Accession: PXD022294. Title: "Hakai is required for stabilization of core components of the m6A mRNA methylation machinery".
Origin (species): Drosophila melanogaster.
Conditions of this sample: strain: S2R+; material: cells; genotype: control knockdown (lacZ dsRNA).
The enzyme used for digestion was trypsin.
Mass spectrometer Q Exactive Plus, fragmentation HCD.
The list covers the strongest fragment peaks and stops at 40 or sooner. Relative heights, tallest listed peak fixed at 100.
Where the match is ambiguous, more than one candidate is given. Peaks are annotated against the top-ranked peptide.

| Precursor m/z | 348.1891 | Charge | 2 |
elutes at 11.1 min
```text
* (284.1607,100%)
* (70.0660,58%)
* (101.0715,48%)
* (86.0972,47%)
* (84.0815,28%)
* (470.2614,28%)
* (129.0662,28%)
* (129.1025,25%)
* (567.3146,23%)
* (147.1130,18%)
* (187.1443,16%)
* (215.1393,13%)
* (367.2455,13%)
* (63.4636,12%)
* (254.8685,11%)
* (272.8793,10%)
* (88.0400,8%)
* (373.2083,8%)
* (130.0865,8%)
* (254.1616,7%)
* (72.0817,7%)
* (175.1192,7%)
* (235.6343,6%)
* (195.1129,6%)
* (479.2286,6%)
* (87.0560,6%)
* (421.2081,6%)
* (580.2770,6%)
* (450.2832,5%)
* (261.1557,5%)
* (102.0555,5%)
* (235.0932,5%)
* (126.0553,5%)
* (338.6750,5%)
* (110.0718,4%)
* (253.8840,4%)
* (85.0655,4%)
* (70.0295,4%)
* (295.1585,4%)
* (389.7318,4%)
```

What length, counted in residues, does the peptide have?
7 residues in total.

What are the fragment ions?
y1 +K (147.1130), y3 +PE (373.2083), y4 +P (470.2614), y4^2+ (235.6343), y5 +P (567.3146), y5^2+ (284.1607), b2 +GA (129.0662), y1-H2O (129.1025), y1-NH3 (130.0865), a2 (101.0715), internal PP (195.1129), internal PPPE (421.2081), immonium P (70.0660), immonium K-NH3 (84.0815), immonium E (102.0555)

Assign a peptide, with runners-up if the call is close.
GAPPPEK
Estimated confidence: 95%

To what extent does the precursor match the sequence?
Theoretical m/z 348.1898; mass error -1.9 ppm.

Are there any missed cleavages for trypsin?
Missed sites: 0.

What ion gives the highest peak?
At m/z 284.1607 the ion is y5^2+, which denotes the last 5 residues (PPPEK), charge 2+.